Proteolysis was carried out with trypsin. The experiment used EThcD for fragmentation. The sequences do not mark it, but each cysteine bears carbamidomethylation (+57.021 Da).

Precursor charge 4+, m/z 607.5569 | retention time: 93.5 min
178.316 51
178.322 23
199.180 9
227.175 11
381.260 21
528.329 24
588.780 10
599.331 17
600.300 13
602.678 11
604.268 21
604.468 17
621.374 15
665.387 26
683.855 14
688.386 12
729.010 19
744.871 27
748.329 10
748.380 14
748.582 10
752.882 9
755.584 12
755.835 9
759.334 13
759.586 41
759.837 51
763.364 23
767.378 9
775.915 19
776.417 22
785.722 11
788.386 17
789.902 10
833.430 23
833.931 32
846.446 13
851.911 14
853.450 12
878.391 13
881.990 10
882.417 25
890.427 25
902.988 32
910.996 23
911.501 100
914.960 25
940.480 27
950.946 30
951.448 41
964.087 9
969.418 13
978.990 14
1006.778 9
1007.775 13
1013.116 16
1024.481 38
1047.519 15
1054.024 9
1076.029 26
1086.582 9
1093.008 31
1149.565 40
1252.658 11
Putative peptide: LLHFHMGSQIANLADYQHGFK
Confidence in the match: secure, 99%
Theoretical neutral mass: 2426.1954 Da
Error: +1.3 ppm
Explained intensity: 52%
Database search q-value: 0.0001
Observed mass: 2426.198 Da
Matched peaks:
178.316 51 ?
178.322 23 ?
199.180 9 a2
227.175 11 b2
381.260 21 c3
528.329 24 c4
588.780 10 z10(2+)
599.331 17 ?
600.300 13 z5
602.678 11 ?
604.268 21 ?
604.468 17 ?
621.374 15 ?
665.387 26 c5
683.855 14 c12(2+)
688.386 12 ?
729.010 19 z19(3+)
744.871 27 z13(2+)
748.329 10 ?
748.380 14 ?
748.582 10 ?
752.882 9 y13(2+)
755.584 12 ?
755.835 9 ?
759.334 13 ?
759.586 41 ?
759.837 51 ?
763.364 23 z6
767.378 9 ?
775.915 19 c14(2+)
776.417 22 c14(2+) iso1
785.722 11 ?
788.386 17 z14(2+)
789.902 10 ?
833.430 23 c15(2+)
833.931 32 c15(2+) iso1
846.446 13 ?
851.911 14 ?
853.450 12 c7
878.391 13 z7
881.990 10 ?
882.417 25 z16(2+)
890.427 25 y16(2+)
902.988 32 ?
910.996 23 ?
911.501 100 ?
914.960 25 c16(2+)
940.480 27 c8
950.946 30 z17(2+)
951.448 41 z17(2+) iso1
964.087 9 ?
969.418 13 ?
978.990 14 c17(2+)
1006.778 9 ?
1007.775 13 ?
1013.116 16 ?
1024.481 38 z18(2+)
1047.519 15 c18(2+)
1054.024 9 ?
1076.029 26 c19(2+)
1086.582 9 ?
1093.008 31 z19(2+)
1149.565 40 c20(2+)
1252.658 11 c11